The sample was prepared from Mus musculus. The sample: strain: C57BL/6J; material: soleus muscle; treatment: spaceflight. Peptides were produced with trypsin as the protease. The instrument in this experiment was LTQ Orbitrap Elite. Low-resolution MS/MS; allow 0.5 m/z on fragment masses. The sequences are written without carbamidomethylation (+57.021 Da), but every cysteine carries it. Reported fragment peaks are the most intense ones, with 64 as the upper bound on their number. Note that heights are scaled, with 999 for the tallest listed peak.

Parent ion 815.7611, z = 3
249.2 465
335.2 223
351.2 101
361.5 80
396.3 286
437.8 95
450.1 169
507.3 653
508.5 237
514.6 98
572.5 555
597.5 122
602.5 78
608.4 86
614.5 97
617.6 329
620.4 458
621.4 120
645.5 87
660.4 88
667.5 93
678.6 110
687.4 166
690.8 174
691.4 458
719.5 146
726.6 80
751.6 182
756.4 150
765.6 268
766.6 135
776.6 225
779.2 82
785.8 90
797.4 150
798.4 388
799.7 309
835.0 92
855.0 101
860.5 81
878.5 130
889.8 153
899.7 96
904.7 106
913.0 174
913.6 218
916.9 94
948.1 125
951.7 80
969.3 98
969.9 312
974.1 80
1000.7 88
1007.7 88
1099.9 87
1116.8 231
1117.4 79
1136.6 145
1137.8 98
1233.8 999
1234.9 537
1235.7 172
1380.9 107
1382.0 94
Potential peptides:
1) LVTADIITVEN[Deamidated]KELEGVLGDCR (0.55)
2) LVTADIITVENKELEGVLGDCR isolated at M+1 (0.25)
A deamidated peptide is hard to tell from a heavier isotope of the unmodified one.
Measured neutral mass: 2444.261 Da
Fragment annotation (first sequence):
249.2 465 unassigned
335.2 223 y(2)
351.2 101 unassigned
361.5 80 unassigned
396.3 286 unassigned
437.8 95 unassigned
450.1 169 y(3)
507.3 653 y(4)
508.5 237 unassigned
514.6 98 unassigned
572.5 555 unassigned
597.5 122 unassigned
602.5 78 y(5)-H2O
608.4 86 unassigned
614.5 97 unassigned
617.6 329 unassigned
620.4 458 y(5)
621.4 120 y(5) M+1
645.5 87 unassigned
660.4 88 unassigned
667.5 93 unassigned
678.6 110 unassigned
687.4 166 unassigned
690.8 174 unassigned
691.4 458 unassigned
719.5 146 y(6)
726.6 80 b(7)
751.6 182 y(13)-H2O^2+
756.4 150 unassigned
765.6 268 unassigned
766.6 135 unassigned
776.6 225 y(7)
779.2 82 unassigned
785.8 90 unassigned
797.4 150 unassigned
798.4 388 unassigned
799.7 309 unassigned
835.0 92 unassigned
855.0 101 b(16)-H2O^2+
860.5 81 y(15)^2+
878.5 130 unassigned
889.8 153 unassigned
899.7 96 unassigned
904.7 106 b(17)-H2O^2+
913.0 174 unassigned
913.6 218 b(17)^2+
916.9 94 unassigned
948.1 125 unassigned
951.7 80 unassigned
969.3 98 unassigned
969.9 312 b(18)^2+
974.1 80 unassigned
1000.7 88 unassigned
1007.7 88 unassigned
1099.9 87 unassigned
1116.8 231 unassigned
1117.4 79 y(20)^2+
1136.6 145 unassigned
1137.8 98 unassigned
1233.8 999 unassigned
1234.9 537 unassigned
1235.7 172 unassigned
1380.9 107 unassigned
1382.0 94 unassigned